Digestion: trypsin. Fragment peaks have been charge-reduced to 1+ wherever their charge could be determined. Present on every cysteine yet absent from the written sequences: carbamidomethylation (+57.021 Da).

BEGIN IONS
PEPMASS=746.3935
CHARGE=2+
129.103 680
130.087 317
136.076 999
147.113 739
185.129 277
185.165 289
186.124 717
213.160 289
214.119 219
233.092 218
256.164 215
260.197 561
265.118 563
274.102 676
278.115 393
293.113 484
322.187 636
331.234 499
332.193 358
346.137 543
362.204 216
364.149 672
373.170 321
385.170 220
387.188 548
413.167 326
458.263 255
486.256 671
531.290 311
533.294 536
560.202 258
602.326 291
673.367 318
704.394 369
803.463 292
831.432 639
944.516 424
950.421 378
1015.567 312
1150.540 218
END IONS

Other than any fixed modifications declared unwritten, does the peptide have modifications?
None to report.

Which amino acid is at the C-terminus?
Lysine, symbol K.

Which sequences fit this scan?
  EYALALSAAAAQGQK, 99%

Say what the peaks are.
  136.076 imm. Y
  147.113 y1
  129.103 y1-H2O
  364.149 b3
  831.432 y9
  265.118 a2
  346.137 b3-H2O
  293.113 b2
  944.516 y10
  332.193 y3
  673.367 y7
  130.087 y1-NH3
  531.290 y5
  602.326 y6
  185.129 internal-AL
  214.119 internal-AAA
  256.164 internal-ALA